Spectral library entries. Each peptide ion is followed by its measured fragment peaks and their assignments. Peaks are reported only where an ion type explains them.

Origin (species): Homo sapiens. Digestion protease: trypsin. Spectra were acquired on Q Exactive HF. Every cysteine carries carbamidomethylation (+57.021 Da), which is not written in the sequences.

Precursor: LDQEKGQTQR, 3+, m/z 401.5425
101.071 -> 7 = Q immonium,
129.112 -> 6 = R immonium,
175.119 -> 35 = y1,
201.123 -> 23 = a2,
212.103 -> 7 = internal-QT-H2O,
230.112 -> 6 = internal-QT,
244.092 -> 33 = internal-DQ,
303.177 -> 19 = y2,
359.202 -> 23 = y6++,
404.224 -> 27 = y3,
414.719 -> 14 = y7-H2O++,
478.750 -> 44 = y8-H2O++,
479.245 -> 61 = y8-NH3++,
487.749 -> 5 = y8++,
532.287 -> 7 = y4,
545.268 -> 39 = y9++,
572.280 -> 15 = y5-NH3,
589.305 -> 100 = y5,
717.399 -> 45 = y6,
846.441 -> 29 = y7
Probability: 99%

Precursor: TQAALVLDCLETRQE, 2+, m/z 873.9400
230.114 -> 90 = b2,
301.150 -> 59 = b3,
372.189 -> 22 = b4,
533.268 -> 20 = y4,
935.425 -> 64 = y7,
1050.464 -> 26 = y8,
1163.524 -> 100 = y9,
1262.611 -> 68 = y10,
1375.674 -> 18 = y11,
1517.781 -> 20 = y13
Probability: 99%

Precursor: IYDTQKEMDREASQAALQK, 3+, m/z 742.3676
101.071 -> 24 = Q immonium,
129.102 -> 57 = y1-H2O,
130.086 -> 33 = y1-NH3,
136.076 -> 100 = Y immonium,
147.113 -> 53 = y1,
242.149 -> 8 = internal-LQ,
249.160 -> 99 = a2,
257.160 -> 30 = y2-H2O,
258.145 -> 50 = y2-NH3,
275.170 -> 28 = y2,
277.154 -> 13 = b2,
388.257 -> 10 = y3,
392.178 -> 14 = b3,
459.293 -> 11 = y4,
542.795 -> 8 = y10-NH3++,
704.672 -> 31 = y18+++,
705.005 -> 62 = y18+++ M+1,
738.867 -> 13 = y13++,
802.903 -> 37 = y14++,
866.928 -> 23 = y15++,
883.894 -> 12 = b15++,
910.915 -> 10 = b16-NH3++,
917.454 -> 25 = y16++,
919.418 -> 15 = b16++,
966.464 -> 8 = y17-NH3++,
974.970 -> 66 = y17++,
1047.994 -> 9 = y18-NH3++,
1056.504 -> 36 = y18++
Probability: 99%